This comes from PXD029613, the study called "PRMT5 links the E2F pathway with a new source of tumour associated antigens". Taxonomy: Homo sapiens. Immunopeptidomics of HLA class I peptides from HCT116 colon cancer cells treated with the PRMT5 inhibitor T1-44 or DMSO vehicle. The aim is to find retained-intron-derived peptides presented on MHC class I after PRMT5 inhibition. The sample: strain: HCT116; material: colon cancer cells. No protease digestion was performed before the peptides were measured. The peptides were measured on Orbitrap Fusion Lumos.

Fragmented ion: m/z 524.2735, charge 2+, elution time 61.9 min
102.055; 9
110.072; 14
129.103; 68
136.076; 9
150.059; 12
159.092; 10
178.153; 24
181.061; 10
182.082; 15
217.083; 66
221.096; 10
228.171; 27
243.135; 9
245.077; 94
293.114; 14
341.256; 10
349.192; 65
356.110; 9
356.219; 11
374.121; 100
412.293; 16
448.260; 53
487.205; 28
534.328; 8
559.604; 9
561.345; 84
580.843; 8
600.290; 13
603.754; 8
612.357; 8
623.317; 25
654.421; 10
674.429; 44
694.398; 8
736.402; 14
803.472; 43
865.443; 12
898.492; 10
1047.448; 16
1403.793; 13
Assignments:
- imm(E), 102.06
- y1, 150.06
- a2, 217.08
- y2, 221.10
- int(VK), 228.17
- int(EI), 243.14
- b2, 245.08
- int(IVK), 341.26
- y3, 349.19
- b3-18, 356.11
- int(EII), 356.22
- b3, 374.12
- int(IVKA), 412.29
- y4, 448.26
- b4, 487.21
- y5, 561.35
- b5, 600.29
- y6, 674.43
- y7, 803.47
- b8, 898.49
Leading candidate: DEEIIVKAM
Confidence in the match: confident
Formula: C45H78N10O16S
Calculated monoisotopic mass: 1046.5318 Da
Precursor mass error: +0.6 ppm
Matched intensity: 70%
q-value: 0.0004